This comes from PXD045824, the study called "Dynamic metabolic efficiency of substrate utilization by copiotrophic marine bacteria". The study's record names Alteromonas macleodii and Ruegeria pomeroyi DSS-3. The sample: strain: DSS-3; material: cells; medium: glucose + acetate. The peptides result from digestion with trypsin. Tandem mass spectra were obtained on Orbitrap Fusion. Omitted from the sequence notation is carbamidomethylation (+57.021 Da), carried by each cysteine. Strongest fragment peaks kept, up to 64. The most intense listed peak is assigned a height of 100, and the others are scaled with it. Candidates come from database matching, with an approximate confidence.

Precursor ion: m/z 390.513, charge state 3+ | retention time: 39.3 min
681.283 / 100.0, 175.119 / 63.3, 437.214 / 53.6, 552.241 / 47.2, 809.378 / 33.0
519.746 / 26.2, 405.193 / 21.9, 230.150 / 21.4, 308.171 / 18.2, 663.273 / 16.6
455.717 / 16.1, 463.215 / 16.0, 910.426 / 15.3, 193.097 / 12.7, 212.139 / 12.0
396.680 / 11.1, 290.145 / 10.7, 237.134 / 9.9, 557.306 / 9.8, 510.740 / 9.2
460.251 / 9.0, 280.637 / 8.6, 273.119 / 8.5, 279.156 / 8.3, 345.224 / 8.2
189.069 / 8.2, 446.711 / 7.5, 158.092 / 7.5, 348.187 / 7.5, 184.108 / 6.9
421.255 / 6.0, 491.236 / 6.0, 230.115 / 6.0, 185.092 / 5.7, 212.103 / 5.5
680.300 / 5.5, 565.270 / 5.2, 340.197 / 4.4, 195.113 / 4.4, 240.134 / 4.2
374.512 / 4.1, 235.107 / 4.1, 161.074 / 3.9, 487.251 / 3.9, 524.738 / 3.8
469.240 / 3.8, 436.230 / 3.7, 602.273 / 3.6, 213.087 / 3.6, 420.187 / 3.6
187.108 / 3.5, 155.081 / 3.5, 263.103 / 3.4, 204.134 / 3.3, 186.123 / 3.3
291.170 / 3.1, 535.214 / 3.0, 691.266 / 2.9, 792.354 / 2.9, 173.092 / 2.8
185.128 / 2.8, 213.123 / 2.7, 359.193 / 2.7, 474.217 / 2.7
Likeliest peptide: MGATKEDFDR (confidence 99%)
Mods: none
Chemical formula: C48H76N14O18S
Bonds covered: 9 of 9
Protein: Glutathione reductase (gor, Q5LTT4)
Protein positions: 421-430
Protein's organism: Ruegeria pomeroyi
Order not shown by the fragments: none
Ion assignments: {"681.283": "y5", "175.119": "y1", "437.214": "y3", "552.241": "y4", "809.378": "y6", "519.746": "y9++", "405.193": "y6++", "230.150": "int. TK", "663.273": "y5-H2O", "455.717": "y7++", "910.426": "y7", "212.139": "int. TK-H2O", "396.680": "y6-NH3++", "290.145": "y2", "510.740": "y9-H2O++", "273.119": "y2-NH3", "189.069": "b2", "446.711": "y7-H2O++", "158.092": "y1-NH3", "491.236": "y8++", "230.115": "int. GAT", "212.103": "int. GAT-H2O", "235.107": "int. DF-CO", "161.074": "a2", "420.187": "y3-NH3", "155.081": "int. AT-H2O", "263.103": "int. DF", "535.214": "y4-NH3", "792.354": "y6-NH3", "173.092": "int. AT", "359.193": "int. TKE", "474.217": "int. TKED"}